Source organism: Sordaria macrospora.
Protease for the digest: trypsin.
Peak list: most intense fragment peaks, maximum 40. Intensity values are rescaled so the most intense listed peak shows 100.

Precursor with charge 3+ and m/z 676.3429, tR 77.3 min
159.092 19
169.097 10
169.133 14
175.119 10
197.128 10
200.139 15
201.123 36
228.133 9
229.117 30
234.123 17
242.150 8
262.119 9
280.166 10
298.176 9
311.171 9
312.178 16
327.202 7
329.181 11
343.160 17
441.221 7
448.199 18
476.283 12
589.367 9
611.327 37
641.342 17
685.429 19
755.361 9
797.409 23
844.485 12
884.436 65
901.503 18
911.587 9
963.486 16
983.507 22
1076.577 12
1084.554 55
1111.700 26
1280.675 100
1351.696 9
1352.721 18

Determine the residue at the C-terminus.
R = arginine.

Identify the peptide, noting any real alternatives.
VENFWAPVTVSWGLEHR (99%)

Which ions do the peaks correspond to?
175.119 = y1; 312.178 = y2; 441.221 = y3; 611.327 = y5; 797.409 = y6; 884.436 = y7; 983.507 = y8; 1084.554 = y9; 1280.675 = y11; 229.117 = b2; 343.160 = b3; 201.123 = a2; 169.097 = internal AP; 169.133 = internal PV-CO; 197.128 = internal PV; 234.123 = internal NF-CO; 262.119 = internal NF; 280.166 = internal PVT-H2O; 298.176 = internal PVT; 448.199 = internal NFW; 159.092 = W immonium

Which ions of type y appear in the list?
y1, y2, y3, y5, y6, y7, y8, y9 and y11.

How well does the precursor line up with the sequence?
From the calculated m/z, 676.3426, an error of +0.4 ppm follows.

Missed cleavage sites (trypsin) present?
The peptide contains none.

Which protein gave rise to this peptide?
Glutamine synthetase (SMACR_05987, A0A8S8ZW67), residues 318 to 334.